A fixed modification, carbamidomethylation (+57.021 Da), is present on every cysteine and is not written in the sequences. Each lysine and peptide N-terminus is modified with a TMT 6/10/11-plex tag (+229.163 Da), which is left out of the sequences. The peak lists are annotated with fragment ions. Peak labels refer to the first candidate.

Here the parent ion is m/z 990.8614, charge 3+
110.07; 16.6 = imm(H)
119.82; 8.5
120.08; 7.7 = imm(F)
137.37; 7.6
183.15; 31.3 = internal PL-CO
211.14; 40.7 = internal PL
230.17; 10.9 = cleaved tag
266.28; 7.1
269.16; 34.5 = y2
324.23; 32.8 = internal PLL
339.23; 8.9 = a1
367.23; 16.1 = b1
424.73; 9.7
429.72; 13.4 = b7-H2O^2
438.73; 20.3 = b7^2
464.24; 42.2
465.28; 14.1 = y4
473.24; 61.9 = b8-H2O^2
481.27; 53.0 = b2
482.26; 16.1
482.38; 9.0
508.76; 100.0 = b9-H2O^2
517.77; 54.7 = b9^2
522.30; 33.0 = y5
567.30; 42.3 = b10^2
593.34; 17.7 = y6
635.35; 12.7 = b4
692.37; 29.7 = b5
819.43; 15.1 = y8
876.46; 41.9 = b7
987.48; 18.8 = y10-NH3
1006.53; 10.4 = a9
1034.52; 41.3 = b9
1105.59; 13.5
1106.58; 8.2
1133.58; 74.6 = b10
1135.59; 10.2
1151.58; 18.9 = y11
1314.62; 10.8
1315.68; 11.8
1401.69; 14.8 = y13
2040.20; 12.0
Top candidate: HNPGGPSSAVPLLLSYFQGPEAGPVHL
Certainty: confident
Runners-up: none
Mods: only the fixed ones
Intensity explained: 84%
Bond coverage: 14 of 26
Measured neutral mass: 2969.562 Da
Termini: one end was not made by the enzyme
Order taken from the database: P3-G4, P6-S7, S8-A9, P11-L14, S15-Y16, F17-G19, P20-E21, P24-V25, H26-L27

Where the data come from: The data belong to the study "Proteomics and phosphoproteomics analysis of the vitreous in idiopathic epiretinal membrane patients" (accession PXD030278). Sampled organism(s): Homo sapiens. The sample: material: vitreous humor. Digestion was done with trypsin. The measurements used Orbitrap Exploris 480 as the mass spectrometer and HCD for fragmentation.